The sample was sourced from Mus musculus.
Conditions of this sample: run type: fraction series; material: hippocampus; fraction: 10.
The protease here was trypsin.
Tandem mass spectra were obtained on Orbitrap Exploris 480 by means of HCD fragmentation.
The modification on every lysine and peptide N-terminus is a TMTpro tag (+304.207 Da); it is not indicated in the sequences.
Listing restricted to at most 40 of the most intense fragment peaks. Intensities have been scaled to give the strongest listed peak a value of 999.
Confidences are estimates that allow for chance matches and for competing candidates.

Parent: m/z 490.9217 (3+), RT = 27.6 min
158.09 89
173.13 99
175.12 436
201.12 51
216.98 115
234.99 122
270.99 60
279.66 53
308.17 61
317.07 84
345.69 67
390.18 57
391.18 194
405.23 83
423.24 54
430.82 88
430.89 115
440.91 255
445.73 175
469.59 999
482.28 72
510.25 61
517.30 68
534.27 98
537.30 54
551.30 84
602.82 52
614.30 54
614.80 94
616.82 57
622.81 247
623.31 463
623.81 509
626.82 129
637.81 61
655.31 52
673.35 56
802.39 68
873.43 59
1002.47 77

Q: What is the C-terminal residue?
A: Residue: arginine (R).

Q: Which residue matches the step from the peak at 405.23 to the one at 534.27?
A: The step is 129.04; glutamate (E) has residue mass 129.04 and matches it.

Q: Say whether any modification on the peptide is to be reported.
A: Modified: yes (oxidation on M1).

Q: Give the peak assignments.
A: y1-NH3 at 158.09 | y1 at 175.12 | y5++ at 345.69 | y3 at 405.23 | y7++ at 445.73 | precursor-CH4SO+++ at 469.59 | y8++ at 510.25 | b2-CH4SO at 517.30 | y4 at 534.27 | y5-NH3 at 673.35 | y6-NH3 at 802.39 | y7-NH3 at 873.43 | y8-NH3 at 1002.47

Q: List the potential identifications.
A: M(ox)EAEREVMR
Match probability: 99%

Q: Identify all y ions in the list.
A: y1, y3, y4, y5, y7 and y8.